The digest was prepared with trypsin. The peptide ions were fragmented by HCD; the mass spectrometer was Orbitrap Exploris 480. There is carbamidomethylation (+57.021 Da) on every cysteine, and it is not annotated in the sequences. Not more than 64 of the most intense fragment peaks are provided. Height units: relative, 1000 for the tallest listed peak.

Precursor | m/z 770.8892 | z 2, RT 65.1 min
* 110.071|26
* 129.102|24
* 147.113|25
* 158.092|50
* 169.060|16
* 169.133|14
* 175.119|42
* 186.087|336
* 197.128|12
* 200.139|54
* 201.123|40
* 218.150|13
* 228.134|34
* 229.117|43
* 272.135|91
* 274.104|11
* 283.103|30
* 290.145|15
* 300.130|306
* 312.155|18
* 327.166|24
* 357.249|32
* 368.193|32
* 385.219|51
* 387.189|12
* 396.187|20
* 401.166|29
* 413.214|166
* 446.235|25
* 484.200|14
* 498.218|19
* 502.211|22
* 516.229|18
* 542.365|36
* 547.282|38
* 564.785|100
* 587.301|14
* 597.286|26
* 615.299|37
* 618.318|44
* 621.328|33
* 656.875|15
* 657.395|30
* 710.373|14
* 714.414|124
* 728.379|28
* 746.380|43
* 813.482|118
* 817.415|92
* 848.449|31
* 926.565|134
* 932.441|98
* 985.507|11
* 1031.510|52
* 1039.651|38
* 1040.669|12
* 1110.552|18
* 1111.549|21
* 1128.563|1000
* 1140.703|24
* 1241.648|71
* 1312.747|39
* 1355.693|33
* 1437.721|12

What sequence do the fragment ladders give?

The precursor m/z of 770.8892 at charge 2+ translates to a neutral mass of 1539.764 Da.

y ions read from the C-terminal end; the starting point is water plus a proton (19.018):
y1 175.119: +156.101 = R
y2 290.145: +115.026 = D
y ion 446.235: +156.090 = a gap consistent with R, or G + V
y ion 547.282: +101.047 = T
y ion 618.318: +71.036 = A
y ion 746.380: +128.062 = Q
y ion 817.415: +71.035 = A
y ion 932.441: +115.026 = D
y ion 1031.510: +99.069 = V
y ion 1128.563: +97.053 = P
y ion 1241.648: +113.085 = L/I
y ion 1355.693: +114.045 = N
Mass difference, last y ion to MH+: 185.08 = a gap consistent with A + N, or G + Q

Reading from the N-terminal end, the b series starts at a proton (1.007):
b2 186.087: +185.080 = a gap consistent with A + N, or G + Q
b3 300.130: +114.043 = N
b4 413.214: +113.084 = L/I

From these steps alone: [gap 185.080]NLPVDAQAT[gap 156.090]DR. Leu and Ile weigh the same, so both are written L.

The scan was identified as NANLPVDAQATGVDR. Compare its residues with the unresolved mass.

The gap of 185.080 is NA, calculated 185.080.
The gap of 156.090 is GV, calculated 156.090.
Its calculated mass is 1539.764 Da, and the precursor gives 1539.764.

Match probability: 0.99
Ions assigned: 158.09 a2+, 169.06 b2-NH3+, 169.13 internal PV-CO, 175.12 y1+, 186.09 b2+, 197.13 internal PV, 200.14 internal NL-CO, 228.13 internal NL, 272.14 a3+, 283.10 b3-NH3+, 290.15 y2+, 300.13 b3+, 312.16 internal PVD, 385.22 a4+, 396.19 b4-NH3+, 413.21 b4+, 446.24 y4+, 547.28 y5+, 564.79 y11++, 618.32 y6+, 621.33 y12++, 746.38 y7+, 817.42 y8+, 932.44 y9+, 1031.51 y10+, 1110.55 y11-H2O+, 1111.55 y11-H2O+ iso1, 1128.56 y11+, 1241.65 y12+, 1355.69 y13+